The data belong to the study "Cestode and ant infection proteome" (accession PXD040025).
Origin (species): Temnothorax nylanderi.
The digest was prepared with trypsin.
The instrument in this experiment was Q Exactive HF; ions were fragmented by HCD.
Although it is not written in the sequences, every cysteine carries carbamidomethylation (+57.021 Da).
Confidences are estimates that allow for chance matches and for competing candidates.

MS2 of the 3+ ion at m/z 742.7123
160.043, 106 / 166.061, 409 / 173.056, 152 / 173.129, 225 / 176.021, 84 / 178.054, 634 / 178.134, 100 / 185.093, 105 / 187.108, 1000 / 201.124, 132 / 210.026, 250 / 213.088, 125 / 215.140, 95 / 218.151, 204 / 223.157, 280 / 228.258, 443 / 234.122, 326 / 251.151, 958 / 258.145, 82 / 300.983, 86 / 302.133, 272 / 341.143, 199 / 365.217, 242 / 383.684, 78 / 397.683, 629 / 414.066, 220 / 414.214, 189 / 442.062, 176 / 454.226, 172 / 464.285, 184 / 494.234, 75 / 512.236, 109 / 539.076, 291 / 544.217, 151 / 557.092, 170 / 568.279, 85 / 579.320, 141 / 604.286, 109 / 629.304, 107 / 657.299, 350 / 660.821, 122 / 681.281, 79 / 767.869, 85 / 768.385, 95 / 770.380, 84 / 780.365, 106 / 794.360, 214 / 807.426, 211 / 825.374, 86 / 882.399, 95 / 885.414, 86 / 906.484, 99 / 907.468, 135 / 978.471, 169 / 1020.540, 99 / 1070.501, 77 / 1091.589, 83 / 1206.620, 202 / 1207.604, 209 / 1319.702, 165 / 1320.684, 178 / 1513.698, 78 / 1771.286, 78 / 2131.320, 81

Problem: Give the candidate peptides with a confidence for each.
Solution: LHYGGEHLLDANVDIDVFAK (prob. 99%)

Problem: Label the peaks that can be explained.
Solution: 218.151: y2; 365.217: y3; 464.285: y4; 579.320: y5; 807.426: y7; 906.484: y8; 1091.589: y10; 1206.620: y11; 1319.702: y12; 251.151: b2; 414.214: b3; 657.299: b6; 794.360: b7; 397.683: b7++; 454.226: b8++; 1020.540: b9; 568.279: b10++; 660.821: b12++; 767.869: b14++; 201.124: y2-NH3; 223.157: a2; 629.304: a6

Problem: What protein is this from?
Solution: Apolipophorins (LOC112453878, A0A6J1PMU0, Temnothorax curvispinosus), residues 2231 to 2250; the same sequence is also encoded elsewhere (other genes: 1).

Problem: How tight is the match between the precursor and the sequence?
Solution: With a calculated m/z of 742.7112, the error comes to +1.5 ppm.